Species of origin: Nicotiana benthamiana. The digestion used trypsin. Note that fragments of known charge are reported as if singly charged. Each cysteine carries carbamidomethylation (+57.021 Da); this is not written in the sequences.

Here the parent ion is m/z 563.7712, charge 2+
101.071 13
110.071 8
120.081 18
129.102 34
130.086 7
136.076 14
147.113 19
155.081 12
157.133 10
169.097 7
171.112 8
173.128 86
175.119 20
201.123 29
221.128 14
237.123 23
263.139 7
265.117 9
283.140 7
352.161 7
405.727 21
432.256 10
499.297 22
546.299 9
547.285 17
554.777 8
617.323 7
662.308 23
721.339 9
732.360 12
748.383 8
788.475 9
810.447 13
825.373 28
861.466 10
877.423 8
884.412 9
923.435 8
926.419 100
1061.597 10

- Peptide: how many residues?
  10 residues.

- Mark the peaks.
  y1 175.119; y4 432.256; y5 547.285; y6 662.308; y7 825.373; y8 926.419; b2 201.123; a2 173.128; int LG 171.112; int TY-CO 237.123; int TY 265.117; imm. Y 136.076

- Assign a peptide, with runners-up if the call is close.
  TVTYDDLGSR [0.99]

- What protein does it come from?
  Phospho-2-dehydro-3-deoxyheptonate aldolase (LOC104220563, A0A1U7VXQ8, Nicotiana sylvestris), residues 473 to 482 (shared; other genes: 2).